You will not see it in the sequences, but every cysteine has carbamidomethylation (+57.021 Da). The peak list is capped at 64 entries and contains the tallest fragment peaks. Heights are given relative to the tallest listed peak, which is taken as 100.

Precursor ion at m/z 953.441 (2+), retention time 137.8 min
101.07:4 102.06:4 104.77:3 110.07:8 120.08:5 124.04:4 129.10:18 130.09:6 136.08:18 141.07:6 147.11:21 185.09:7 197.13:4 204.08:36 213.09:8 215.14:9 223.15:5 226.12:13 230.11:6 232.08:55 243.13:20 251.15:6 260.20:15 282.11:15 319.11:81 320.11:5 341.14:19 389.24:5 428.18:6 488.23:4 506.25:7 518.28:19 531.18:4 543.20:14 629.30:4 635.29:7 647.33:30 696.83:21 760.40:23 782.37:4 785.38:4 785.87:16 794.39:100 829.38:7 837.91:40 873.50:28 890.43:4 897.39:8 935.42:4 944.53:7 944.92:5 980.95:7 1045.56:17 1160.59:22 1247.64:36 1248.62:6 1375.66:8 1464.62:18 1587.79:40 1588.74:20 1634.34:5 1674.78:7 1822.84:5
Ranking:
1) CASPDQSDTALLEEELK	99%
Mods: only the fixed ones | Monoisotopic mass: 1904.8673 Da | Bond coverage: 14 of 16 | Source protein: Glucose 1,6-bisphosphate synthase (PGM2L1, Q6PCE3) | Protein's organism: Homo sapiens
Fragment ions: imm. Q = 101.07, imm. E = 102.06, y1-H2O+ = 129.10, y1-NH3+ = 130.09, y1+ = 147.11, SP internal = 185.09, a2+ = 204.08, PD internal = 213.09, LE-CO internal = 215.14, b2+ = 232.08, LE internal = 243.13, y2+ = 260.20, b3+ = 319.11, PDQ internal = 341.14, y3+ = 389.24, SPDQ internal = 428.18, y4+ = 518.28, b5+ = 531.18, PDQSD internal = 543.20, y5+ = 647.33, y6+ = 760.40, y14-H2O++ = 785.38, y14-NH3++ = 785.87, y14++ = 794.39, y15-NH3++ = 829.38, y15++ = 837.91, y7+ = 873.50, y8+ = 944.53, p-NH3++ = 944.92, y9+ = 1045.56, y10+ = 1160.59, y11+ = 1247.64, y14+ = 1587.79, y15+ = 1674.78

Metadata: The origin of the sample is Homo sapiens. Experimental condition: material: colorectal tissue, microdissected cells (FFPE); clinical group: cancer. Fragmentation mode: HCD.